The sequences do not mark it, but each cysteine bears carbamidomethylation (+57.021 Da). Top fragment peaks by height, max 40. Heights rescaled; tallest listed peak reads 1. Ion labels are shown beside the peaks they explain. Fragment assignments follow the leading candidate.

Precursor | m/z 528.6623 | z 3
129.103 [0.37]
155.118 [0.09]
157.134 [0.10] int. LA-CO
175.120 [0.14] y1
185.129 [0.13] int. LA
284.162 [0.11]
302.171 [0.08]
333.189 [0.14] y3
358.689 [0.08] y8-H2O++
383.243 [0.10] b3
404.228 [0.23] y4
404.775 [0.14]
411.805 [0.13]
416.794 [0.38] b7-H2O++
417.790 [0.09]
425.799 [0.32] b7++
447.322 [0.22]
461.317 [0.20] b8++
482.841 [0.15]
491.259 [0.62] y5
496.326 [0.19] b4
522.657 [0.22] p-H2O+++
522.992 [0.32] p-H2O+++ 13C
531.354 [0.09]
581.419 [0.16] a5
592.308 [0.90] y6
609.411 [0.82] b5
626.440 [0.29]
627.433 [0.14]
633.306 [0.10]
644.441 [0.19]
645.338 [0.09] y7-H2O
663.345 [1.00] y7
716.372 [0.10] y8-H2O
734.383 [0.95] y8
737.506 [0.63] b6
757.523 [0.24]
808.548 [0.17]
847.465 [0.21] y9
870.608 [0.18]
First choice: [+42.0106]-ALRLLKLAATSASAR - 99%
Elemental formula: C69H126N22O20
Calculated mass: 1582.9519 Da
Error: +8.3 ppm
Source protein: NADH dehydrogenase [ubiquinone] 1 alpha subcomplex subunit 10, mitochondrial (NDUFA10, O95299)
Protein positions: 2-16
Measured neutral mass: 1582.965 Da
Stretches of unproven order: A1-R3, S13-A14

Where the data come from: Species: Homo sapiens. Digested with trypsin. MS/MS fragmentation: HCD.